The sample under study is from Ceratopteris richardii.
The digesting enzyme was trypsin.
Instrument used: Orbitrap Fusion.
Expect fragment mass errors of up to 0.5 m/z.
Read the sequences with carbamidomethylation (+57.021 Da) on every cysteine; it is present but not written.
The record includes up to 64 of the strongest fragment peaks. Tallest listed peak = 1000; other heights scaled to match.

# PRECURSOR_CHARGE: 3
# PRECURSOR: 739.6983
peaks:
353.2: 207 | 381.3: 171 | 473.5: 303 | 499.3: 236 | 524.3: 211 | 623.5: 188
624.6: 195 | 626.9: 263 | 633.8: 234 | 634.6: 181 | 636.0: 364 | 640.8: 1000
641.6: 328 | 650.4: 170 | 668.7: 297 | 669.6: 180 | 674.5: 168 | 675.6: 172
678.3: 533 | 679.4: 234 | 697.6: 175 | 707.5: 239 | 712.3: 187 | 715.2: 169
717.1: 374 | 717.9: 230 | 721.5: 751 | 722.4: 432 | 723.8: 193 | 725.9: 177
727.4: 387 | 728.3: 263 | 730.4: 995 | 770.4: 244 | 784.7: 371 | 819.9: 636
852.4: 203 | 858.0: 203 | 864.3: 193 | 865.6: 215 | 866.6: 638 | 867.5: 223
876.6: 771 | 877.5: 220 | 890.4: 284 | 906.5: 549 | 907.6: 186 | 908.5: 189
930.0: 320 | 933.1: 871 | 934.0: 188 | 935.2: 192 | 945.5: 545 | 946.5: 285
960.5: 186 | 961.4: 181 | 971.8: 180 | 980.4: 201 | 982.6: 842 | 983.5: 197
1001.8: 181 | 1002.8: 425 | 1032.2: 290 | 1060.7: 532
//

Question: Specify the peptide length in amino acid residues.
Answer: 19 residues.

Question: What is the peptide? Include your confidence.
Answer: PGVVILAWTDEKDDPQYDR (0.99)

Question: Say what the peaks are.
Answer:
  678.3 y5
  908.5 y7
  640.8 y10++
  784.7 y12++
  819.9 y13++
  876.6 y14++
  933.1 y15++
  982.6 y16++
  1032.2 y17++
  1060.7 y18++
  353.2 b4
  650.4 b7
  770.4 b14++
  890.4 y7-H2O
  679.4 y5 iso1

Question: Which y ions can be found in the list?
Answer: y5, y7, y10, y12, y13, y14, y15, y16, y17 and y18.

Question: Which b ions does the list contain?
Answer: b4, b7 and b14.